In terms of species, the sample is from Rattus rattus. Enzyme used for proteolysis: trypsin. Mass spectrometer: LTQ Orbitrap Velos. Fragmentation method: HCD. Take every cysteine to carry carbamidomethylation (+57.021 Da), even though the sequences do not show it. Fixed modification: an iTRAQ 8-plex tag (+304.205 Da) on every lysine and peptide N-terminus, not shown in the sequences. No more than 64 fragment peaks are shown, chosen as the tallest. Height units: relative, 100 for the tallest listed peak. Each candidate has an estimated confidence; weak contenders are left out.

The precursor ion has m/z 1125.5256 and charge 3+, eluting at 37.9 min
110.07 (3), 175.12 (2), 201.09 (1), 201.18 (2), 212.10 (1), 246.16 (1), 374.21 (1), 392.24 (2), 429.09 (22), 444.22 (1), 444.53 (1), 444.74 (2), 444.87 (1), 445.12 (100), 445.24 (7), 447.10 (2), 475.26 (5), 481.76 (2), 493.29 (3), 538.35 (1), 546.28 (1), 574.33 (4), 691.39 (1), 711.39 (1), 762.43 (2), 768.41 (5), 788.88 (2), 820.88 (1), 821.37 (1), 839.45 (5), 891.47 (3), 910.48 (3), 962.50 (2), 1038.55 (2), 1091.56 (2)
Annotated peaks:
imm. H 110.07
y1 175.12
y2 246.16
y3 374.21
b1 392.24
y4 475.26
b2 493.29
y5 574.33
b4 691.39
y6 711.39
b5 762.43
y7 768.41
y15-CH4SO 2+ 788.88
y15 2+ 820.88
y8 839.45
b6 891.47
y9 910.48
b7 962.50
y10 1038.55
b8 1091.56
Likeliest peptide: STPTAEAEEAGIGDTPNM(+15.99)EDQAAGHVTQAR
Match confidence: secure
Other candidates: none in contention
Precursor error: -2.5 ppm
Share of listed intensity explained: 26%
Protein: Isoform Tau-C of Microtubule-associated protein tau (Mapt, P19332-3)
Location: 57-86
Order taken from the database: P3-T4, E9-T15, P16-D20